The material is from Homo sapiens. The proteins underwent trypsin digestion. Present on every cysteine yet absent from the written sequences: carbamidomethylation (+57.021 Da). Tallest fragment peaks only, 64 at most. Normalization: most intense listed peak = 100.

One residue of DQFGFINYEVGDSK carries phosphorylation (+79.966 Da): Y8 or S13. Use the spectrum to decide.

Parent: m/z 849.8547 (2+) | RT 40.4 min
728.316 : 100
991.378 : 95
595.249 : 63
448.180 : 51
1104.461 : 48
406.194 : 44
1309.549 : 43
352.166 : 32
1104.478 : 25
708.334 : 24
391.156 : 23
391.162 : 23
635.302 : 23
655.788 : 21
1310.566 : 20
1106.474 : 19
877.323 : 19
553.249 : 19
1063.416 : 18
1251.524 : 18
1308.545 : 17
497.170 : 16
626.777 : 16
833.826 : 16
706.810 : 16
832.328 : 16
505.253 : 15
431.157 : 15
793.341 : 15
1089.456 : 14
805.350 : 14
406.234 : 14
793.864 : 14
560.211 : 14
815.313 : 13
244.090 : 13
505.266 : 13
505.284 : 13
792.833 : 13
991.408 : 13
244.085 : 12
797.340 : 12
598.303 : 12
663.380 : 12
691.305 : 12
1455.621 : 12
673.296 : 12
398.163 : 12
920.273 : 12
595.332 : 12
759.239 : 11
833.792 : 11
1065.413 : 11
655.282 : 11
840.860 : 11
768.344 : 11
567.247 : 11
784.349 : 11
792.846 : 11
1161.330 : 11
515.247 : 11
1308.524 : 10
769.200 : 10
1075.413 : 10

Putting the modification on Y8 matches y4 at 406.194, y5 at 505.266 and b8 at 1065.413; putting it on S13 does not. The modification lies on Y8, hence DQFGFINY[Phospho]EVGDSK.

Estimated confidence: confident
Matched peaks:
b2: 244.090
internal FGF: 352.166
b3: 391.162
y4: 406.194
b4-NH3: 431.157
b4: 448.180
y5: 505.266
b5: 595.249
b6-NH3: 691.305
b6: 708.334
y12²⁺: 728.316
b7-NH3: 805.350
precursor-H2O²⁺: 840.860
y7: 877.323
y8: 991.378
b8: 1065.413
y9: 1104.461
y10: 1251.524
y11: 1308.545
y12: 1455.621